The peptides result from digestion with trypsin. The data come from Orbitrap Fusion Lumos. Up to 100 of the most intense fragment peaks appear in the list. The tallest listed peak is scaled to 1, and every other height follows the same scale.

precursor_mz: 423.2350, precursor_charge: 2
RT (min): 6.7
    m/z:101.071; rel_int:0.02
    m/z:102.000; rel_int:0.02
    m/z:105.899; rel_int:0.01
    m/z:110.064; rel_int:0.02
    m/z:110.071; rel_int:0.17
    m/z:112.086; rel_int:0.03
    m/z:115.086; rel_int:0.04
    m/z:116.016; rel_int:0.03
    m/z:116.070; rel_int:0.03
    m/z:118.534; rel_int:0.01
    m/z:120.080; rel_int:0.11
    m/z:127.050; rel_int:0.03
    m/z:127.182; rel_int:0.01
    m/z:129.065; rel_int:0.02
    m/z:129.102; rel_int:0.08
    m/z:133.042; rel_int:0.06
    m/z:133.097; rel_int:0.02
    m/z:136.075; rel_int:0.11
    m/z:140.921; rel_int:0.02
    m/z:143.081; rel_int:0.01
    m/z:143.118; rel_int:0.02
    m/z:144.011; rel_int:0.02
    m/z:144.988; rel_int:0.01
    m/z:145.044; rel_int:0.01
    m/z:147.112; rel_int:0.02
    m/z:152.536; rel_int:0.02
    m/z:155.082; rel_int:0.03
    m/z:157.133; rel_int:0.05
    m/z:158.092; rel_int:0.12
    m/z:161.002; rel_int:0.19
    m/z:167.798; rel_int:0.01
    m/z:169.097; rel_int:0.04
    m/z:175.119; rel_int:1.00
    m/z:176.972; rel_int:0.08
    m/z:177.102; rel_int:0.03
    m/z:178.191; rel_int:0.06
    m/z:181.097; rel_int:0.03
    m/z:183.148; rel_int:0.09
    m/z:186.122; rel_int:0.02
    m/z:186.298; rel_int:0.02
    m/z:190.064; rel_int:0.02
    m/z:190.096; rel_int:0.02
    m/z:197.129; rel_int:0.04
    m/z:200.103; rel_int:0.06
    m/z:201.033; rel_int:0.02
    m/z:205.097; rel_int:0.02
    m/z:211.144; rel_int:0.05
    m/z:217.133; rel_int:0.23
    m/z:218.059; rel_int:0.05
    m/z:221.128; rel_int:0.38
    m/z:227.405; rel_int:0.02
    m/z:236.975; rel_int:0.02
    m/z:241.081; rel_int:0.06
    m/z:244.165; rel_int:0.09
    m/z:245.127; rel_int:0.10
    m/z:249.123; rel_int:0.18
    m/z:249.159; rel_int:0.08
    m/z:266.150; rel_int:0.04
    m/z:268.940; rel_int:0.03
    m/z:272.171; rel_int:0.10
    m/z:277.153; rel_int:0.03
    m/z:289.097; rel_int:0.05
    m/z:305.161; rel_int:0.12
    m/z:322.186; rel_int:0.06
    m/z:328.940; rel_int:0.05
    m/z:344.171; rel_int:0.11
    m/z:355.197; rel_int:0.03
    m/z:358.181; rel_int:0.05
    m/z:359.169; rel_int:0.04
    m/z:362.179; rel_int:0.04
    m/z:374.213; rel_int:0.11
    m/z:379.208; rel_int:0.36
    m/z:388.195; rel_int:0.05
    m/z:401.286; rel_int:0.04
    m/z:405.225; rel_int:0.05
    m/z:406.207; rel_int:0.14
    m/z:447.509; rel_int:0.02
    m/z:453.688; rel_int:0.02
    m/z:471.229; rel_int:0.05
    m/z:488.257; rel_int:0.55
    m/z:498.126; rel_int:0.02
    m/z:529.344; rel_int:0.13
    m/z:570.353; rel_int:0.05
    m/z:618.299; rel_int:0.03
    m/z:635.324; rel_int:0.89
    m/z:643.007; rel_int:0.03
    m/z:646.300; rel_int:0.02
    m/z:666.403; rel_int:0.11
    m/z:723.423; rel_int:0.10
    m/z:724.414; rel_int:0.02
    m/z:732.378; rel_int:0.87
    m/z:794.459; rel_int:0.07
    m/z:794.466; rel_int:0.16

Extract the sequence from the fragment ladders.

The precursor appears at m/z 423.2350 with charge 2+; its neutral mass is 844.455 Da.

Start at 19.018 (water plus a proton) and follow the y series from the C-terminus:
y1 175.119: +156.101 = R
y3 374.213: +199.094 = perhaps A + Q (order unknown)
y4 488.257: +114.044 = N
y5 635.324: +147.067 = F
y6 732.378: +97.054 = P
Mass difference, last y ion to MH+: 113.08 = L/I

Together the steps give LPFN[199.094]R, with each open stretch written as its mass. L is written for L/I.

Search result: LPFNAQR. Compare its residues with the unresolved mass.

199.094: AQ, 199.096 by calculation
Peptide mass: 844.456 Da (calculated).

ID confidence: strong
What each peak is: 175.119 -> y1+, 635.324 -> y5+, 732.378 -> y6+, 488.257 -> y4+, 217.133 -> int. PF-CO, 158.092 -> y1-NH3+, 374.213 -> y3+, 120.080 -> imm F, 245.127 -> int. PF, 183.148 -> a2+, 200.103 -> int. AQ, 211.144 -> b2+, 358.181 -> y6-NH3++, 471.229 -> y4-NH3+, 359.169 -> int. PFN, 618.299 -> y5-NH3+, 112.086 -> imm R-NH3, 101.071 -> imm Q